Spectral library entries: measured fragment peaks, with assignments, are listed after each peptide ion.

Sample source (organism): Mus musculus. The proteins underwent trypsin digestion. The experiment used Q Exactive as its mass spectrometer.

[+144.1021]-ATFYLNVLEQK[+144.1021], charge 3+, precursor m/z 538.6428
291.2150:999 <y(1)>;
627.3260:811 <b(4)>;
464.2630:530 <b(3)>;
854.4530:469 <b(6)>;
548.3160:425 <y(3)>;
530.3060:393 <y(3)-H2O>;
402.2470:392 <y(2)-NH3>;
661.4010:371 <y(4)>;
120.0810:361 <immonium F>;
136.0760:352 <immonium Y>;
740.4110:345 <b(5)>;
209.1030:341;
491.3310:336;
533.2870:336;
599.3310:327 <a(4)>;
175.1190:308;
159.0920:283;
340.2050:261;
419.2740:259 <y(2)>;
110.0710:245;
645.4090:240;
304.1770:214;
932.5430:212;
183.1490:199;
145.1080:199 <whole tag>;
664.3270:197;
392.2640:183;
181.1080:179;
716.3700:156;
401.2640:142 <y(2)-H2O>;
434.2180:140;
436.2680:137 <a(3)>;
432.2400:130;
701.4690:128;
333.1710:122;
756.4490:119;
420.2370:117;
317.1940:113 <b(2)>;
559.2950:111;
482.2360:100;
531.2940:99 <y(3)-NH3>;
619.3890:98;
742.3920:96;
390.2840:95;
705.3220:93;
404.2990:92;
228.1820:91;
602.3170:90;
322.1870:87;
476.2980:87;
505.2930:82;
521.2910:82;
228.1340:78 <internal-LN>;
211.1440:77;
604.4150:76;
931.4890:73;
779.3730:73;
706.4360:70;
694.3700:69;
446.2510:66 <b(3)-H2O>;
581.2870:66;
602.3650:64;
418.2040:64;
215.1390:63
Reliability: very high, 99%

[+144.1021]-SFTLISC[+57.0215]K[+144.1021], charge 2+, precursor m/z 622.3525
538.2780:999 <y(3)>;
651.3620:503 <y(4)>;
462.2470:435 <b(3)-H2O>;
291.2150:423 <y(1)>;
451.2460:409 <y(2)>;
1099.5950:407;
145.1080:290 <whole tag>;
232.1410:280 <b(1)>;
764.4460:275 <y(5)>;
480.2570:264 <b(3)>;
593.3420:222 <b(4)>;
865.4940:213 <y(6)>;
575.3310:166 <b(4)-H2O>;
1012.5620:165 <y(7)>;
379.2100:161 <b(2)>;
204.1460:146 <a(1)>;
110.0710:138;
136.0760:127;
436.2310:121;
507.2510:104;
336.1550:95;
175.1190:94;
565.3470:91 <a(4)>;
549.3150:83;
431.2280:82;
120.0810:78 <immonium F>;
1081.5840:78;
318.1440:74;
706.4270:67 <b(5)>;
351.2150:64 <a(2)>;
452.2620:64 <a(3)>;
228.1820:56;
520.2660:52 <y(3)-H2O>;
720.3810:51;
738.3640:51;
613.3470:50 <prec-H2O²⁺>;
344.1970:49;
449.2400:45;
1100.4810:42;
633.3530:41 <y(4)-H2O>;
506.3070:39;
246.1590:38;
521.3200:38;
215.1390:36 <internal-TL>;
706.3640:36;
1098.6050:35;
163.1180:35;
557.3180:33;
214.1300:31;
218.1610:30;
635.3260:30;
775.4470:29 <b(6)-H2O>;
235.1070:29;
537.2770:29;
641.3130:28;
847.4890:28 <y(6)-H2O>;
506.2480:27;
404.3000:27;
547.3390:27;
987.3980:26;
692.3840:26;
187.1440:26 <internal-TL-CO>;
479.2540:26;
133.0430:26 <immonium C(cam)>
Reliability: very high, 99%